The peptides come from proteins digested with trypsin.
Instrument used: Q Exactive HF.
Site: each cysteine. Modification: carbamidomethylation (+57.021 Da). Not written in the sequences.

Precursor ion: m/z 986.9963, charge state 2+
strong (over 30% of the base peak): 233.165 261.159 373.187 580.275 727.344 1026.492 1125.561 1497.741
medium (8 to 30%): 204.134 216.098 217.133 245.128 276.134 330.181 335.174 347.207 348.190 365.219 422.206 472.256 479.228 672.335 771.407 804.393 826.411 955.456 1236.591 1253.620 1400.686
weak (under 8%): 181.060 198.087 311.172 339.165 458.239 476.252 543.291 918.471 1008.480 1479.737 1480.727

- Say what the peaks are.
  198.087  SQ-H2O internal
204.134  y2
216.098  SQ internal
217.133  PF-CO internal
233.165  a2
245.128  PF internal
261.159  b2
276.134  FQ internal
330.181  b3-H2O
335.174  y3
348.190  b3
373.187  QPF internal
422.206  y4
458.239  b4-H2O
472.256  PFQV internal
476.252  b4
479.228  y5
543.291  PFQVA internal
580.275  y6
672.335  PFQVAE internal
727.344  y7
804.393  y15-H2O^2
826.411  y8
955.456  y9
1008.480  y10-H2O
1026.492  y10
1125.561  y11
1236.591  y12-NH3
1253.620  y12
1400.686  y13
1479.737  y14-H2O
1497.741  y14

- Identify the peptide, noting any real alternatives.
  FLSQPFQVAEVFTGSMGK
P(correct): 0.99

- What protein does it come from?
  ATP synthase subunit beta (DPMN_063231, A0A9D4HJY7), residues 458 to 475.